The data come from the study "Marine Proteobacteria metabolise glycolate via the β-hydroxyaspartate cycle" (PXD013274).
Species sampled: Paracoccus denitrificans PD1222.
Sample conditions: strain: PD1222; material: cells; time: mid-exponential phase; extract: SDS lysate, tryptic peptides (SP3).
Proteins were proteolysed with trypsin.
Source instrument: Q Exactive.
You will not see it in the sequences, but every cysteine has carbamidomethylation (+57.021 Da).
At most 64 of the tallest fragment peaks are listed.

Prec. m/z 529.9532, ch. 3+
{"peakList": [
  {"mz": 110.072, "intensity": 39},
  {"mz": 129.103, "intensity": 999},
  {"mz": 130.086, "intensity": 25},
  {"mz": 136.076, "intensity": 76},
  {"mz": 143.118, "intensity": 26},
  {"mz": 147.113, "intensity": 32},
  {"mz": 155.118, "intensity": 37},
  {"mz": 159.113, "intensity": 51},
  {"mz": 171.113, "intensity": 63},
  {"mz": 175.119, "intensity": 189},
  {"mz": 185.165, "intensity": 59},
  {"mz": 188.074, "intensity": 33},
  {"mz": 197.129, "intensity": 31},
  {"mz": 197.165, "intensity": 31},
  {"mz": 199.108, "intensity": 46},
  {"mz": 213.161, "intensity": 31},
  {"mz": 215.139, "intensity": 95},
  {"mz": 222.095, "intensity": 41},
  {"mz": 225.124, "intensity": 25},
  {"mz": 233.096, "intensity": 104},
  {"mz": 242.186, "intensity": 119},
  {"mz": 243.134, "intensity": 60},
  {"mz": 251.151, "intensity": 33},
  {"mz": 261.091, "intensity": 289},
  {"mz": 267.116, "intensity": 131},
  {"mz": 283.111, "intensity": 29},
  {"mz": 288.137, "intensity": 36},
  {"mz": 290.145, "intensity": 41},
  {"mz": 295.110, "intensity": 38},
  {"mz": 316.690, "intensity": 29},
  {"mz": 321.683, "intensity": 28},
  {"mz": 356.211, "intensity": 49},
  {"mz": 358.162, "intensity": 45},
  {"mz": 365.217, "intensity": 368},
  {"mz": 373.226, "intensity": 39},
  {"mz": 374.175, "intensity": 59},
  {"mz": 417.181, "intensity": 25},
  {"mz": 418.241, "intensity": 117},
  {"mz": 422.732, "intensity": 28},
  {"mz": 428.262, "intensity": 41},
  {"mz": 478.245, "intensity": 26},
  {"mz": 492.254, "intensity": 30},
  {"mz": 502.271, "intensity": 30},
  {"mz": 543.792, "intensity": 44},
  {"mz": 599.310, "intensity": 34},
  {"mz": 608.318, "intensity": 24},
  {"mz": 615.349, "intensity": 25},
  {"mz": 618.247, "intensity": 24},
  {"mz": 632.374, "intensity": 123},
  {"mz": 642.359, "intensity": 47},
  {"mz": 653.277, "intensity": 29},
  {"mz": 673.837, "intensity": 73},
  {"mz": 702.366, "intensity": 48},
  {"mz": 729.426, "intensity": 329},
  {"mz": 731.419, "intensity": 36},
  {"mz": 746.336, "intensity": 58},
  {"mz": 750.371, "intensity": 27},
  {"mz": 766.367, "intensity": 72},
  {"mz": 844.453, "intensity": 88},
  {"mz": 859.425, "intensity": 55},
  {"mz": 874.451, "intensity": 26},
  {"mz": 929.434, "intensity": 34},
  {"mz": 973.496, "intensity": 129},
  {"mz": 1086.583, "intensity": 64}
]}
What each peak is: y6^2 at 365.217, y6 at 729.426, y1 at 175.119, y8 at 973.496, y5 at 632.374, b2 at 242.186, y3 at 418.241, y7 at 844.453, y11^2 at 673.837, y9 at 1086.583, MEI internal at 374.175, b7 at 859.425, y6-H2O^2 at 356.211, IED internal at 358.162, y9^2 at 543.792, y2 at 290.145, b3 at 373.226, y10-H2O^2 at 599.310, b4 at 502.271, y12^3 at 492.254, y5^2 at 316.690, y7^2 at 422.732, y8-H2O^2 at 478.245, b5 at 615.349, y10^2 at 608.318
Sequence: LKMEIEDPTIKDR
Chance of being right: 0.99
Modifications: none
Molecular formula: C68H118N18O23S
Monoisotopic mass: 1586.8338 Da
Precursor error: +2.5 ppm
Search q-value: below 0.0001
From protein: Transcription termination factor Rho (rho, A1AXX5)
Residues: 161-173
Neutral mass: 1586.838 Da